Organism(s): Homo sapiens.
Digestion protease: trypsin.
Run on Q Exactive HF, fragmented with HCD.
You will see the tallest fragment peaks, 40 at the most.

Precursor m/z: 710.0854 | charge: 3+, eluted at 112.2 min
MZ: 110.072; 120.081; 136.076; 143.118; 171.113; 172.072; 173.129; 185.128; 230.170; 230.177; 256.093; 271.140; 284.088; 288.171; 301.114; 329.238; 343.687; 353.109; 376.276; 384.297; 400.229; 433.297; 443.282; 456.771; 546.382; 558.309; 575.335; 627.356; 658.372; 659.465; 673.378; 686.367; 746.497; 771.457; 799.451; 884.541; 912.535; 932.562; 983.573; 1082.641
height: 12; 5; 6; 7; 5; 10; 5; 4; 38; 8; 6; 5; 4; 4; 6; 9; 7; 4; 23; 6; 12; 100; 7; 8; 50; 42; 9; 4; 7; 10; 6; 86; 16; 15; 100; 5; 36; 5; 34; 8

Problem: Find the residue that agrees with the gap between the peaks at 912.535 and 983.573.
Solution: The gap amounts to 71.038; the matching residue is alanine (A) at residue mass 71.037.

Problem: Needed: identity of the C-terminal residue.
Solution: K (lysine).

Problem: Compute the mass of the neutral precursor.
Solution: First m/z − 1.00728, then × 3: 2127.234 Da.

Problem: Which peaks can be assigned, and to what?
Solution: 143.118 (int AV-CO), 171.113 (int AV), 172.072 (int NG), 185.128 (int IA), 230.170 (tag ion), 271.140 (int VNG), 301.114 (int NGE), 329.238 (b1+), 376.276 (y1+), 433.297 (y2+), 443.282 (b2+), 546.382 (y3+), 558.309 (b3+), 658.372 (a4+), 659.465 (y4+), 686.367 (b4+), 746.497 (y5+), 771.457 (a5+), 799.451 (b5+), 884.541 (a6+), 912.535 (b6+), 932.562 (y7+), 983.573 (b7+), 1082.641 (b8+)

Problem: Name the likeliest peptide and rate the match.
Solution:
  [+229.1629]-VNDQLIAVNGESLLGK[+229.1629] (99%)

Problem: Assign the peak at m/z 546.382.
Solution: The annotation at m/z 546.382 is y3+, which stands for the last 3 residues (LGK), charge 1+.

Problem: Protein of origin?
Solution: Partitioning defective 3 homolog (PARD3, Q8TEW0), residues 638 to 653.

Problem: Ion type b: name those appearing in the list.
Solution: b1, b2, b3, b4, b5, b6, b7 and b8.